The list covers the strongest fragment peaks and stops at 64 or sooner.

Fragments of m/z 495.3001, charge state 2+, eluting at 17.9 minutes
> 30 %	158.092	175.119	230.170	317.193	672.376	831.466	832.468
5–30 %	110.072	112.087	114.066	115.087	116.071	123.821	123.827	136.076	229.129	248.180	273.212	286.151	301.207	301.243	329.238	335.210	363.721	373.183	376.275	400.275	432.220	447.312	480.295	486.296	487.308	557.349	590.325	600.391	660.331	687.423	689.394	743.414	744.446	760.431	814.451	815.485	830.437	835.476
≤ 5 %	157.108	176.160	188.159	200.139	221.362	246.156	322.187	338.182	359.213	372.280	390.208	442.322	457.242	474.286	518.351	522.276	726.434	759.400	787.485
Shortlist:
* [+229.1629]-AVSLSGAR, very strong, 99%
Calculated mass: 988.5868 Da | Precursor error: -1.2 ppm | Intensity explained: 49% | Bond coverage: 7 of 7 | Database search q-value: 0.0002 | Protein match: D-alanine--D-alanine ligase (ddl, A0A6P1ZBZ4) | Position in protein: 15-22 | Taxon: Oceanidesulfovibrio marinus | Observed mass: 988.586 Da
Peak identities: {"Imm-R-NH3": 112.087, "y1-H2O": 157.108, "y1-NH3": 158.092, "y1": 175.119, "y2-NH3": 229.129, "intact tag": 230.170, "y2": 246.156, "a1": 273.212, "y3-NH3": 286.151, "b1": 301.207, "a2": 372.280, "y4-NH3": 373.183, "y4": 390.208, "b2": 400.275, "precursor-H2O^2": 486.296, "b3": 487.308, "y6": 590.325, "b4": 600.391, "b5": 687.423, "y7": 689.394, "b6-H2O": 726.434, "b6": 744.446, "a7": 787.485, "b7": 815.485}
Likely interfering peptide: [+229.1629]-VLDDAAR (2+, m/z 494.78): y3 317.193, y4 432.220, b2 442.322, b3 557.349, y6 660.331, b4 672.376, b5 743.414, b6 814.451

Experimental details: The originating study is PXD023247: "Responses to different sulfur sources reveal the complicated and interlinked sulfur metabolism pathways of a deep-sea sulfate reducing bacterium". In terms of species, the sample is from Oceanidesulfovibrio marinus. The sample: run type: fraction series; strain: CS1; material: cells. Digestion was done with trypsin. Spectra were recorded on Q Exactive Plus using HCD fragmentation.